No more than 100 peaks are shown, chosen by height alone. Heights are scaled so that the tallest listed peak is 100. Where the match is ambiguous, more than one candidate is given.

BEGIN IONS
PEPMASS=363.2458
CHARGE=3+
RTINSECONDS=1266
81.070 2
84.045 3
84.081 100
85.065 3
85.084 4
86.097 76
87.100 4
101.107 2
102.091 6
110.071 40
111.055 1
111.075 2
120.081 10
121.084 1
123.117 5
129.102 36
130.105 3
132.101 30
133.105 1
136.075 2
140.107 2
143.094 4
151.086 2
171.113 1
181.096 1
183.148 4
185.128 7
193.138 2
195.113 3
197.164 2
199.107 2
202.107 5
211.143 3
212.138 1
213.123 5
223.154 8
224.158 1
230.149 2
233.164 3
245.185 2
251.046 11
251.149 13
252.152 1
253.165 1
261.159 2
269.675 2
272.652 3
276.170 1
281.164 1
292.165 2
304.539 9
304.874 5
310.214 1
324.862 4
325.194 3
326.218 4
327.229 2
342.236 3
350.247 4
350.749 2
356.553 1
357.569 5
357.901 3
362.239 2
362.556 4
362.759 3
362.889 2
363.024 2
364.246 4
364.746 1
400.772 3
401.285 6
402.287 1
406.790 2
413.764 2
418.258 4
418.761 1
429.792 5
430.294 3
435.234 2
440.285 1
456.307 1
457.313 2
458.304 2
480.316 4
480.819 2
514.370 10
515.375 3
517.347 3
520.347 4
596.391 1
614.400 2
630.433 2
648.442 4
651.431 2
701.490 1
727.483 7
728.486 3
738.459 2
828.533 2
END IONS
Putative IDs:
* KTPLKKFLL: very strong
Modified residues: none; Molecular formula: C54H94N12O11; Monoisotopic mass: 1086.7165 Da; Cleavages seen: 6 of 8; Protein's organism: Homo sapiens
Explained peaks:
mz,ion
84.081,imm(K-NH3)
85.084,imm(K-NH3) isotope
86.097,imm(L/I)
87.100,imm(L/I) isotope
101.107,a1
120.081,imm(F)
121.084,imm(F) isotope
132.101,y1
133.105,y1 isotope
212.138,b2-H2O
213.123,b2-NH3
230.149,b2
245.185,y2
357.569,precursor-NH3(3+)
357.901,precursor-NH3(3+) isotope
413.764,b7-NH3(2+)
429.792,y7(2+)
430.294,y7(2+) isotope
440.285,b4
480.316,y8(2+)
480.819,y8(2+) isotope
517.347,int LKKF
520.347,y4
614.400,int PLKKF
648.442,y5
727.483,int PLKKFL
728.486,int PLKKFL isotope

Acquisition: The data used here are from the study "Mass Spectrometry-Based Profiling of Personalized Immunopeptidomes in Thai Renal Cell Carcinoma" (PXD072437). Species: Homo sapiens. The sample: material: kidney tumour tissue; clinical group: renal cell carcinoma; extract: HLA class I immunopeptides (W6/32 immunoprecipitation); fraction: 4. Enzyme field: none; sample not digested. Mass spectrometer: Q Exactive HF.